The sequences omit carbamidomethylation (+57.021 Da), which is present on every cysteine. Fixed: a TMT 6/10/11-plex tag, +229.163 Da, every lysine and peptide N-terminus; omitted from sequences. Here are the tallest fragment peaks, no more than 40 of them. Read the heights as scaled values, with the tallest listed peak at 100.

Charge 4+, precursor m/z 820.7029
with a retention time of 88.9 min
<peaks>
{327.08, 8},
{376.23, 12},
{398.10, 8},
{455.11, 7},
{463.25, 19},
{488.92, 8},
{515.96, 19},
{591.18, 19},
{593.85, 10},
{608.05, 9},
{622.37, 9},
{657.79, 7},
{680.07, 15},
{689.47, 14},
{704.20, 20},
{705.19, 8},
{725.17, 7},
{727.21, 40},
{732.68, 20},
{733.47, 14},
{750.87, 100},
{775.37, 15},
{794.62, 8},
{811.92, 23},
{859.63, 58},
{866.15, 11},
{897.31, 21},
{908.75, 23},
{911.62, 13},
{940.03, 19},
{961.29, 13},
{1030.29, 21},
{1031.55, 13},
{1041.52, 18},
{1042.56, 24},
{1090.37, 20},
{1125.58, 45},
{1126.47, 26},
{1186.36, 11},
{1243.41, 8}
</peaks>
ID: KMEEVCGGDKPFLAPNDLQSK
Confidence: high
Other possibilities: n/a
Elemental formula: C133[13C]16H243N31[15N]4O42S2
Monoisotopic mass: 3278.7814 Da
Precursor error: +0.3 ppm
Protein: Atlastin-1 (Atl1, Q8BH66)
Residues: 370-390
Protein's organism: Mus musculus
Measured neutral mass: 3278.782 Da
Stretches of unproven order: K1-E3, V5-D9, P11-F12, P15-D17
Peak annotations: {"y_1": 376.23, "y_2": 463.25, "y_3": 591.18, "y_4": 704.20, "y_7": 1030.29, "y_7^2": 515.96, "y_12^2": 908.75, "y_18^3": 811.92, "b_4^2": 488.92, "b_9^2": 732.68, "b_10^2": 911.62, "b_12^3": 689.47, "b_13^2": 1090.37, "b_13^3": 727.21, "b_14^2": 1125.58, "b_14^3": 750.87, "b_17^3": 859.63, "b_18^3": 897.31, "b_19^3": 940.03, "b_10^3 or y_9^2": 608.05, "y_4 13C": 705.19}

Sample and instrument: This one is from Mus musculus. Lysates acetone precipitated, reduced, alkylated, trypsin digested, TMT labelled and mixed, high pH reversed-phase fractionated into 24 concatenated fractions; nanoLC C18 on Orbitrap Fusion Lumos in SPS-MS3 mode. The sample was digested using trypsin. Fragmentation was done with CID. Expect fragment mass errors of up to 0.5 m/z.